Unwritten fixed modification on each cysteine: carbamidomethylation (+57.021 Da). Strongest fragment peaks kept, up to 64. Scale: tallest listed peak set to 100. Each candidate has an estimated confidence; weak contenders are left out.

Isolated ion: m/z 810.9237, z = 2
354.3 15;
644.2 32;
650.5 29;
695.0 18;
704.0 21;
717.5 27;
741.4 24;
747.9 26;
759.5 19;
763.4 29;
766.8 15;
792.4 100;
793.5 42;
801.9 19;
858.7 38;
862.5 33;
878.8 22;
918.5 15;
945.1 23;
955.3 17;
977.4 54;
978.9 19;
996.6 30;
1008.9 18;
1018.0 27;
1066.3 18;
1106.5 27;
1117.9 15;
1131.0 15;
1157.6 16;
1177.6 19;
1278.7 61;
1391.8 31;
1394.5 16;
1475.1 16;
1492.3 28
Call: KTITAEDVLWAMSR
Probability correct: 99%
Formula: C71H117N19O22S; Mass error: -0.8 ppm; Explained intensity: 44%; Protein match: HAP3 subunit of HAP complex (OsHAP3E, Q6ZFM9)
Explained peaks: 650.5 [y_5], 763.4 [y_6], 862.5 [y_7], 977.4 [y_8], 1106.5 [y_9], 1177.6 [y_10], 1278.7 [y_11], 1391.8 [y_12], 644.2 [b_6], 759.5 [b_7], 858.7 [b_8], 1157.6 [b_10], 741.4 [b_7-H2O], 801.9 [precursor-H2O^2+]

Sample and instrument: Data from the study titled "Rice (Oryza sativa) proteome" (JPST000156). Organism of origin: Oryza sativa. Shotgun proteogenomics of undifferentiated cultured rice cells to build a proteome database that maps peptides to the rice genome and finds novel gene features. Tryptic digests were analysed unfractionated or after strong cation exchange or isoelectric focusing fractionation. Sample details: material: undifferentiated cultured cells; extract: tryptic digest. Proteolysis: trypsin. Acquired on LTQ Orbitrap. MS2 resolution: low (0.5 m/z tolerance).